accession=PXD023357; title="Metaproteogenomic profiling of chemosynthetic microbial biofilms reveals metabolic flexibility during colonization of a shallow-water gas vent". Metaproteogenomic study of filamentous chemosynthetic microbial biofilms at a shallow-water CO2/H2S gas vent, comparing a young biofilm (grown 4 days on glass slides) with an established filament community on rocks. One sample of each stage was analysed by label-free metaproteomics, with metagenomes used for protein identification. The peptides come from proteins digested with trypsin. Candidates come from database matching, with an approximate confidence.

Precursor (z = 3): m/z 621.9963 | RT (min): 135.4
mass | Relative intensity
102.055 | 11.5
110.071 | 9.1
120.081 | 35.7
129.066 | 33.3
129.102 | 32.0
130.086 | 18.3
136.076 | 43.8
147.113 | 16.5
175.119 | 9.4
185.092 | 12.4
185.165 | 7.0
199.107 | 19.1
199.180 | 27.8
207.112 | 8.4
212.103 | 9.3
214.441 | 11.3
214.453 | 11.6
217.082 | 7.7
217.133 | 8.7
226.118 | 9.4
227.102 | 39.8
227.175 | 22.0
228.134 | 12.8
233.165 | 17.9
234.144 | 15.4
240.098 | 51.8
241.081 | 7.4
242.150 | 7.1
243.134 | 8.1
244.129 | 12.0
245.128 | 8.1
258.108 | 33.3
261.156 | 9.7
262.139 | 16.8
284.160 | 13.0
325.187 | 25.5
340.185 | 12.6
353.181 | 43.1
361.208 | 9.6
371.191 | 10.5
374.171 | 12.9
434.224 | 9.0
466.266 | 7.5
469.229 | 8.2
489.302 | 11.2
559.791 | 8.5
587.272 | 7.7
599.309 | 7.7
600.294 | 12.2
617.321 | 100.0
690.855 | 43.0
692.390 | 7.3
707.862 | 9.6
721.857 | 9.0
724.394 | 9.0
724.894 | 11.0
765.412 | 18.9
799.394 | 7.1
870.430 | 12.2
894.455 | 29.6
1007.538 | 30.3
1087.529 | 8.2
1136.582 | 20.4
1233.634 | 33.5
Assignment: EQIIFPEIEFEKVDK
Confidence in the match: confident
Mods: none
Molecular formula: C87H134N18O27
Explained intensity: 67%
Order not fixed by the main ion series: E1-Q2, F10-E11
Interpreted peaks:
* 102.055 = a1
* 120.081 = immonium F
* 129.102 = y1-H2O
* 130.086 = y1-NH3
* 147.113 = y1
* 199.107 = int PE-CO
* 199.180 = int II-CO
* 217.133 = int FP-CO
* 227.102 = int PE
* 227.175 = int II
* 240.098 = b2-H2O
* 241.081 = b2-NH3
* 242.150 = int QI
* 243.134 = int EI
* 244.129 = y2-H2O
* 245.128 = int FP
* 258.108 = b2
* 262.139 = y2
* 340.185 = int PEI
* 353.181 = b3-H2O
* 361.208 = y3
* 371.191 = b3
* 374.171 = int FPE
* 466.266 = b4-H2O
* 469.229 = int PEIE
* 489.302 = y4
* 559.791 = y9-H2O^2+
* 617.321 = y10^2+
* 690.855 = y11^2+
* 765.412 = y6
* 894.455 = y7
* 1007.538 = y8
* 1136.582 = y9
* 1233.634 = y10